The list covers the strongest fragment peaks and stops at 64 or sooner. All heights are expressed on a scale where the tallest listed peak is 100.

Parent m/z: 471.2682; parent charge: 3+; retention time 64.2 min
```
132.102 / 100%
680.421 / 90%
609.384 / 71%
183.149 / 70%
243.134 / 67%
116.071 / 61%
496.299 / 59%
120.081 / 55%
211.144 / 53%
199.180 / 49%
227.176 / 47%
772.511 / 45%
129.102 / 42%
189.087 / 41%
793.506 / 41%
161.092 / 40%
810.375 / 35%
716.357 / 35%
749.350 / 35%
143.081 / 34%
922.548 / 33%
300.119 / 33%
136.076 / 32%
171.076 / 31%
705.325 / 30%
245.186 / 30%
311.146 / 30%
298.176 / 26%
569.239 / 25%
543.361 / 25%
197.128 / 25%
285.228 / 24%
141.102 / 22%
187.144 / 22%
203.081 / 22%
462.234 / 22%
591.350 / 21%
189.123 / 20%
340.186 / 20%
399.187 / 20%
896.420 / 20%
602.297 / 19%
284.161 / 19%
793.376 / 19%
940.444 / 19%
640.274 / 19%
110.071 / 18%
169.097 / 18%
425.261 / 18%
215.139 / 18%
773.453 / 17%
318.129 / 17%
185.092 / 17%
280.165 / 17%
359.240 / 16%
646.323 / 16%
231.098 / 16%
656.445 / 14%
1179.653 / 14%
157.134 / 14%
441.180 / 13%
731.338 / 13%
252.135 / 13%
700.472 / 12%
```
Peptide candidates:
1. STISTELALALRH	99%
Calculated monoisotopic mass: 1410.7831 Da; Precursor mass error: -0.2 ppm; Intensity explained: 26%; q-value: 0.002; Protein: Cytosolic Fe-S cluster assembly factor NUBP2 (NUBP2, Q9Y5Y2); Organism: Homo sapiens; Precursor neutral mass: 1410.783 Da
Fragment ions:
425.261  y3+
496.299  y4+
609.384  y5+
680.421  y6+
793.506  y7+
922.548  y8+
189.087  b2+
171.076  b2-H2O+
284.161  b3-H2O+
161.092  a2+
300.119  STE-H2O internal
318.129  STE internal
110.071  immonium H

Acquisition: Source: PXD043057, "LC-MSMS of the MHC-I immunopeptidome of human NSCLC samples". Organism: Homo sapiens. Experimental condition: material: lung tumor tissue; clinical group: non-small cell lung carcinoma; extract: MHC class I immunoprecipitation (W6/32), eluted peptides. Prep note: protease digestion skipped. Tandem mass spectra were obtained on orbitrap.